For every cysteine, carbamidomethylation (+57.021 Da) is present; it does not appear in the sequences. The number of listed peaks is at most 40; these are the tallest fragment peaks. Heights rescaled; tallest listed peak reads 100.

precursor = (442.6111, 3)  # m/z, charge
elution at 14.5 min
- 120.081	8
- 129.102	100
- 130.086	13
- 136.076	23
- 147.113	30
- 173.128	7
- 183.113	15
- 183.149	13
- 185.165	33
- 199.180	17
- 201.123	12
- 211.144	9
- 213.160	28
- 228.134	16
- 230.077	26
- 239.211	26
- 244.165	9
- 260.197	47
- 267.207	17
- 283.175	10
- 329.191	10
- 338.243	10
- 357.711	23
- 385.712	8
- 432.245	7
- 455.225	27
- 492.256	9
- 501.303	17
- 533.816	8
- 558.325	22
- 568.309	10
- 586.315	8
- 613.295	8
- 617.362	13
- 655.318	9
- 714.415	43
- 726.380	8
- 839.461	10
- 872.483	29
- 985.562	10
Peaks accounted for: 147.113 -> y(1); 260.197 -> y(2); 432.245 -> y(4); 617.362 -> y(6); 714.415 -> y(7); 357.711 -> y(7)++; 872.483 -> y(9); 985.562 -> y(10); 329.191 -> y(10)+++; 533.816 -> b(11)++; 129.102 -> y(1)-H2O; 130.086 -> y(1)-NH3; 211.144 -> b(2)-NH3; 283.175 -> int(PGK); 455.225 -> int(PGKGD); 568.309 -> int(PGKGDL)
Candidate sequences:
  KVIISAPGKGDLK: 0.99
Chemical formula: C60H108N16O17; Calculated mass: 1324.8078 Da; Bonds covered: 7 of 12; Measured neutral mass: 1324.811 Da

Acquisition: Enzyme used for proteolysis: trypsin. Fragmentation by HCD.